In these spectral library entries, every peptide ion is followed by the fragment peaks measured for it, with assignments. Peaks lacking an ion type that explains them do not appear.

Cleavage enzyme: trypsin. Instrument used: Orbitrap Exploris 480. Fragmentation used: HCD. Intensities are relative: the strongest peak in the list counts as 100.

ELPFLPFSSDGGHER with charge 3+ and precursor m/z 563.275
215.139=100% <a2>
1088.475=71% <y10>
544.740=69% <y10++>
844.349=45% <y8>
120.081=42% <F immonium>
358.213=39% <internal LPF>
225.123=28% <b2-H2O>
555.261=25% <y5>
991.420=23% <y9>
601.284=22% <y11++>
757.322=19% <y7>
670.284=14% <y6>
243.131=13% <b2>
175.119=12% <y1>
102.055=12% <a1>
322.179=10% <b3-H2O>
469.250=9% <b4-H2O>
450.217=7% <y12+++>
535.741=7% <y10-H2O++>
278.136=7% <y5++>
Posterior probability: 99%